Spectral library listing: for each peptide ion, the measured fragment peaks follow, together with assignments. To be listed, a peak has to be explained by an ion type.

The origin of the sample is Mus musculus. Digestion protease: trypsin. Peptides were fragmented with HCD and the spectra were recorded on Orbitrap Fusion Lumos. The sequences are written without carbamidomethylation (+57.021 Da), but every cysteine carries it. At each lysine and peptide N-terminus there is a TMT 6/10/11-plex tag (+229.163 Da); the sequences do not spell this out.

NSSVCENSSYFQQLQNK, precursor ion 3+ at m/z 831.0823
120.0809	24	Imm-F
136.0757	25	Imm-Y
230.1703	100	intact tag
376.2762	41	y1
490.3193	32	y2
518.2787	22	b3
589.3523	10	a4
601.3520	16	y3-NH3
617.3467	35	b4
618.3790	26	y3
731.4631	22	y4
777.3784	18	b5
906.4207	21	b6
1020.4617	9	b7
1176.5170	15	b9-H2O
1194.5284	14	b9
Certainty: 99%

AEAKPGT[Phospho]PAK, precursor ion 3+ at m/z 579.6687
230.1703	32	intact tag
301.2074	5	b1
376.2759	13	y1
429.7762	22	b4++
430.2499	8	b2
447.3128	5	y2
501.2873	5	b3
506.8134	6	b6++
544.3658	41	y3
547.0099	100	p-H3PO4+++
548.3319	50	b7-H3PO4++
627.4025	8	y4-H3PO4
781.4769	13	y6-H3PO4
858.5448	4	b4
Certainty: 99%